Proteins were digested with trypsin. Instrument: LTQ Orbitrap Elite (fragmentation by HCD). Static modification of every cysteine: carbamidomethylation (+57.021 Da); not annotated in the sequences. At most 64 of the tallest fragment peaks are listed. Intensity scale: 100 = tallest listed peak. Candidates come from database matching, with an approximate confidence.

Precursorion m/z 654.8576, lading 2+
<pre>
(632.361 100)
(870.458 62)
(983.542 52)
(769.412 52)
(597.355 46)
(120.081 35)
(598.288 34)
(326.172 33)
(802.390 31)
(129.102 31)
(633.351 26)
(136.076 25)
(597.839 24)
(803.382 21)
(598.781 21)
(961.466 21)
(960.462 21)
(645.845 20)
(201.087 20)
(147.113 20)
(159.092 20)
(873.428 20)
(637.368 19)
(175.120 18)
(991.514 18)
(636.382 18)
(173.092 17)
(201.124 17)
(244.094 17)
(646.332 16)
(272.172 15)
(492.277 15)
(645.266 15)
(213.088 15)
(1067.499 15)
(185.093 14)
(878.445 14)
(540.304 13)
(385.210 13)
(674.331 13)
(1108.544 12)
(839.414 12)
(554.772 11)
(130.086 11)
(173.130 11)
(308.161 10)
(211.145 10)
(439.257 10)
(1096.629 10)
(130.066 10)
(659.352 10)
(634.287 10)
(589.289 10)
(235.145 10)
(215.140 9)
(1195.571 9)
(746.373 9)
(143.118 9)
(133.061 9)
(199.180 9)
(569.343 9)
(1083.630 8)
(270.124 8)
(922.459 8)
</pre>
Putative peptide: DPILTHPVFNR - 99%
Modifications: none
Chemical formula: C60H93N17O16
Error: +1.5 ppm
Backbone bonds with an ion: 5 of 10
Termini: one end was not made by the enzyme
Order not shown by the fragments: D1-P2, H6-N10
Peak annotations:
y1: 175.120
y6: 769.412
y6^2: 385.210
y7: 870.458
y8: 983.542
y8^2: 492.277
y9: 1096.629
b2: 213.088
b3: 326.172
b4: 439.257
b5: 540.304
b3-H2O: 308.161
b6-H2O: 659.352
a2: 185.093
internal-PI: 211.145
internal-LT: 215.140
imm F: 120.081